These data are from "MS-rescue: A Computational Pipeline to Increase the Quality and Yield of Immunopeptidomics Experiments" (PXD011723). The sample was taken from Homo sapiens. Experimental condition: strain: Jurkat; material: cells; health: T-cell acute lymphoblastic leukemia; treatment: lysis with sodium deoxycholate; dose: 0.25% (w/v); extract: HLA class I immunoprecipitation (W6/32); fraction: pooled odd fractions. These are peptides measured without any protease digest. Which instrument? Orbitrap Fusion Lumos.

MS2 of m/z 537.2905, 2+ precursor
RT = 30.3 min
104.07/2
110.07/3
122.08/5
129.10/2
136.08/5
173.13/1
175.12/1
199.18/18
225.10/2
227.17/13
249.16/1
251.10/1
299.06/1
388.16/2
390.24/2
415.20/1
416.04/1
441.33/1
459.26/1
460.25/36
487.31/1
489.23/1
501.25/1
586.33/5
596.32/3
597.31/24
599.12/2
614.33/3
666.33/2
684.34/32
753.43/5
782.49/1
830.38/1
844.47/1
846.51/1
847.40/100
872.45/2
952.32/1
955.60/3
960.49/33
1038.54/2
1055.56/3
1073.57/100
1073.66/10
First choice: LLYSHPTSR
Certainty: 0.99
Elemental formula: C48H76N14O14 | Monoisotopic mass: 1072.5665 Da | Mass error: -0.1 ppm | Intensity explained: 89% | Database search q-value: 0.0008 | Taxon: Homo sapiens | Order taken from the database: P6-S8
Ions assigned: y7 = 847.40 | p = 1073.57 | y4 = 460.25 | y8 = 960.49 | y6 = 684.34 | y5 = 597.31 | a2 = 199.18 | b2 = 227.17 | immonium Y = 136.08 | a5 = 586.33 | b5 = 614.33 | b5-H2O = 596.32 | immonium H = 110.07 | internal YSH = 388.16 | b3 = 390.24 | internal SH = 225.10 | y6-H2O = 666.33 | y7-NH3 = 830.38 | y1 = 175.12 | internal YS = 251.10 | b4-H2O = 459.26 | y7-H2O^2 = 415.20 | internal LYSH = 501.25